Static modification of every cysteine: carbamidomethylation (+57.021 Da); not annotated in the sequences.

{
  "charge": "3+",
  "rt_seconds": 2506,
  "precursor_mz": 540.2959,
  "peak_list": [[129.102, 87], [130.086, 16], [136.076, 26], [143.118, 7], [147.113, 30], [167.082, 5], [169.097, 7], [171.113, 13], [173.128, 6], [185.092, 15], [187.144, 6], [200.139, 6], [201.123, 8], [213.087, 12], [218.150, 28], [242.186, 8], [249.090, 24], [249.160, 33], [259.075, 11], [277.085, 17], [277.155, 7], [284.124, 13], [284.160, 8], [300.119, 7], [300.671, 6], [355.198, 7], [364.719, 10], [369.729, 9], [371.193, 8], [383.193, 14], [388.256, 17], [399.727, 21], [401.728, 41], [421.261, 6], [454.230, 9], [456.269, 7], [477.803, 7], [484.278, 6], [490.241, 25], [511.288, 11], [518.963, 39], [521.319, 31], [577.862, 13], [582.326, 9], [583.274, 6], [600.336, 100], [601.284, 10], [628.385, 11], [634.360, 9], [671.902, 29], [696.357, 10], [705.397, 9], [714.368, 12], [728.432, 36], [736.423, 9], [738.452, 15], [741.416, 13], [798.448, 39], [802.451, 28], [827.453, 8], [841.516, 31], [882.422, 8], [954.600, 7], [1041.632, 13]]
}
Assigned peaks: 129.102 is y(1)-H2O, 130.086 is y(1)-NH3, 143.118 is internal AV-CO, 147.113 is y(1), 171.113 is internal AV, 200.139 is y(2)-H2O, 201.123 is y(2)-NH3, 213.087 is b(2)-CH4SO, 218.150 is y(2), 242.186 is internal IK, 249.090 is a(2), 259.075 is b(2)-H2O, 277.085 is b(2), 284.124 is internal PDA, 300.119 is b(3)-CH4SO, 300.671 is y(6) 2+, 364.719 is y(7) 2+, 383.193 is internal PDAV, 388.256 is y(4), 421.261 is y(8) 2+, 454.230 is internal PDAVA, 477.803 is y(9) 2+, 518.963 is prec-CH4SO 3+, 521.319 is y(10) 2+, 577.862 is y(11) 2+, 582.326 is y(6)-H2O, 600.336 is y(6), 601.284 is b(6)-CH4SO, 628.385 is y(12) 2+, 671.902 is y(13) 2+, 714.368 is b(7)-CH4SO, 728.432 is y(7), 736.423 is y(14) 2+, 827.453 is b(8)-CH4SO, 841.516 is y(8), 954.600 is y(9), 1041.632 is y(10)
Sequences that fit:
  M[Oxidation]ESTLSIIKPDAVAK, 99%
Modifications: oxidation on M1 | Chemical formula: C70H123N17O24S | Calculated mass: 1617.8648 Da | Error: +0.7 ppm | Share of listed intensity explained: 65% | Cleavages seen: 12 of 14 | From protein: Nucleoside diphosphate kinase (ndk, A0AA86AJ08) | Position in protein: 1-15 | Protein's organism: Sulfurospirillum multivorans | Neutral mass: 1617.866 Da

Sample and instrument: Organisms in this study: Sulfurospirillum multivorans and Sulfurospirillum cavolei NBRC 109482. Recorded for this sample: material: cells; extract: crude extract, short SDS gel cleanup. Digestion enzyme: trypsin. The fragmentation method was HCD, and the measurements were made on Orbitrap Fusion.